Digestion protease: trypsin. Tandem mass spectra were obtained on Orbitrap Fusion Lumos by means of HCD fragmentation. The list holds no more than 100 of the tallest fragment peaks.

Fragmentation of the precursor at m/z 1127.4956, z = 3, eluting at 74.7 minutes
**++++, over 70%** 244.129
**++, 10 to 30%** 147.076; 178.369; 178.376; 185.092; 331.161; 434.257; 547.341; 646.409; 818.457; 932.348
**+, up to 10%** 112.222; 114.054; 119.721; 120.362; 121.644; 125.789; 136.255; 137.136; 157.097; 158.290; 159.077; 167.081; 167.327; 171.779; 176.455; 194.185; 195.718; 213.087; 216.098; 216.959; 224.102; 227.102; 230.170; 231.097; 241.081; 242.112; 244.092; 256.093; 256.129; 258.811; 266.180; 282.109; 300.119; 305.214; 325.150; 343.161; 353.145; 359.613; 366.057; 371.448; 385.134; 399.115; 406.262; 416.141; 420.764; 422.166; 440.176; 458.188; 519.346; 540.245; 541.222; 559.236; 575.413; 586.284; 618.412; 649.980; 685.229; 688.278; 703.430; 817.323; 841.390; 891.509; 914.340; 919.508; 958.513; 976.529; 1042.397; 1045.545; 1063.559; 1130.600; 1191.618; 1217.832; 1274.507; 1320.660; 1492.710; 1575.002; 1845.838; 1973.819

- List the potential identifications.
  [TMTpro]-ELVGDTGSQEGDNEQPSGSETEEDPSASPQ
ID confidence: 99%

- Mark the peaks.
  y1 147.076
internal VG 157.097
internal TG 159.077
internal PS-H2O 167.081
internal PS 185.092
internal DP 213.087
internal SQ 216.098
internal PSG-H2O 224.102
y2-NH3 227.102
internal ET 231.097
internal PSG 242.112
internal NE 244.092
y2 244.129
internal PSA 256.129
internal DPS-H2O 282.109
internal DPS 300.119
cleaved tag 305.214
y3 331.161
internal PSAS 343.161
a1 406.262
internal EGDN 416.141
b1 434.257
internal PSGSE 458.188
a2 519.346
b2 547.341
internal PSGSET 559.236
y6 586.284
a3 618.412
b3 646.409
b4 703.430
b5 818.457
a6 891.509
b6 919.508
b7-H2O 958.513
b7 976.529
b8-H2O 1045.545
b8 1063.559
b9 1191.618
b10 1320.660
b12 1492.710
b15-H2O 1845.838

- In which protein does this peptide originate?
  Small integral membrane protein 13 (Smim13, E9Q942), residues 43 to 72.

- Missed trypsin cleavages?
  None present.

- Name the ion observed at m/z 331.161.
  m/z 331.161 represents y3, namely the last 3 residues (SPQ), charge 1+.